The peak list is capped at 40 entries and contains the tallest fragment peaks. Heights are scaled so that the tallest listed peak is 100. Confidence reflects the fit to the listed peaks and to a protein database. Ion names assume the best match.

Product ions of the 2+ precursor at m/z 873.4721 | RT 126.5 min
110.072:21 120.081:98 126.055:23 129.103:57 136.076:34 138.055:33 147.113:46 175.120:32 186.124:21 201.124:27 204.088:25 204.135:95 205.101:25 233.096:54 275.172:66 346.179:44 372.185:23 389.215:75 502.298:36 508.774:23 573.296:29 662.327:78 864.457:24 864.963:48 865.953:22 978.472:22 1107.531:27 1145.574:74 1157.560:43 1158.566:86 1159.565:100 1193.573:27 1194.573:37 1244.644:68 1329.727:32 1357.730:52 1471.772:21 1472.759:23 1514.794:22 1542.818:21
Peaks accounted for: 204.135 (y2), 389.215 (y4), 1145.574 (b10), 1244.644 (b11), 275.172 (y3), 129.103 (y1-H2O), 1357.730 (b12), 864.963 (precursor-NH3²⁺), 147.113 (y1), 502.298 (y5), 136.076 (immonium Y), 1329.727 (a12), 573.296 (b10²⁺), 508.774 (b9²⁺), 372.185 (y4-NH3), 1542.818 (b14), 1471.772 (b13), 186.124 (y2-H2O)
Plausible peptides:
1. RLPWATGYAEVINAGK, probable, 90%
Modifications: none
Matched intensity: 48%
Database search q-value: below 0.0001
Organism: Homo sapiens
Neutral mass: 1744.930 Da
Order taken from the database: R1-A9

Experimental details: Derived from Homo sapiens. Conditions of this sample: material: brain tissue; clinical group: idiopathic Parkinson's disease. The enzyme used for digestion was trypsin. Acquisition: HCD on Q Exactive HF.